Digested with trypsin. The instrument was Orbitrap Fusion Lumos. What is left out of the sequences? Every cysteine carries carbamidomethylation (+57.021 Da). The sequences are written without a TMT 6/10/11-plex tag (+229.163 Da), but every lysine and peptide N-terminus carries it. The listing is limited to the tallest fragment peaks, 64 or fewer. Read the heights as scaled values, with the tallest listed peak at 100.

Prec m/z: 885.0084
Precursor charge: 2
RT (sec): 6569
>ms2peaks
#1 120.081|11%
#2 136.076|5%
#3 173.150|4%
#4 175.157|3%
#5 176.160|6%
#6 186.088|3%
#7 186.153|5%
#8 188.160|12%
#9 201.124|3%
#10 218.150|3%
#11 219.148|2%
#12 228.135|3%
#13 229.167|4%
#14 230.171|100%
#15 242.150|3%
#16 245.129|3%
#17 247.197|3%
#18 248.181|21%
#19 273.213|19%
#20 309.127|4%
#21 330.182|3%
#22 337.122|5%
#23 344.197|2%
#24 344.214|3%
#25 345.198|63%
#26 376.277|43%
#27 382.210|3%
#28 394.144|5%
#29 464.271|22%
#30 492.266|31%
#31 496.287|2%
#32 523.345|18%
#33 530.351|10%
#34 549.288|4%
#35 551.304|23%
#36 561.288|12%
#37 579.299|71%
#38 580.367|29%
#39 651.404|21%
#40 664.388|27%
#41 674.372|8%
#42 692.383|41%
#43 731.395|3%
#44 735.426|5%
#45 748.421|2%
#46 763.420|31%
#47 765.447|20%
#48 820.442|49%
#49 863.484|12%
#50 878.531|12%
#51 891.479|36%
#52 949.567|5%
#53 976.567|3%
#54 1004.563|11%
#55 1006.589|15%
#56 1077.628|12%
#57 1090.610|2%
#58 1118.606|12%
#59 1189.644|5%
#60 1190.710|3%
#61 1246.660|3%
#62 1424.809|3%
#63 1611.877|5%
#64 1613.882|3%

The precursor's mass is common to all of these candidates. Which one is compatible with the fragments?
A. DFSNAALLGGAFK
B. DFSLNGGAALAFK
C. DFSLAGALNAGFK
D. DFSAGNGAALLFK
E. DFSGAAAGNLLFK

Answer: C, DFSLAGALNAGFK.

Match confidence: firm, 99%
Peak identities: 120.081 -> Imm-F | 186.088 -> internal NA | 201.124 -> internal SL | 228.135 -> internal LN | 230.171 -> cleaved tag | 242.150 -> internal LAG | 345.198 -> b1 | 376.277 -> y1 | 464.271 -> a2 | 492.266 -> b2 | 523.345 -> y2 | 551.304 -> a3 | 561.288 -> b3-H2O | 579.299 -> b3 | 580.367 -> y3 | 651.404 -> y4 | 664.388 -> a4 | 674.372 -> b4-H2O | 692.383 -> b4 | 735.426 -> a5 | 748.421 -> y5-NH3 | 763.420 -> b5 | 765.447 -> y5 | 820.442 -> b6 | 863.484 -> a7 | 878.531 -> y6 | 891.479 -> b7 | 949.567 -> y7 | 976.567 -> a8 | 1004.563 -> b8 | 1006.589 -> y8 | 1077.628 -> y9 | 1090.610 -> a9 | 1118.606 -> b9 | 1189.644 -> b10 | 1190.710 -> y10 | 1246.660 -> b11 | 1424.809 -> y12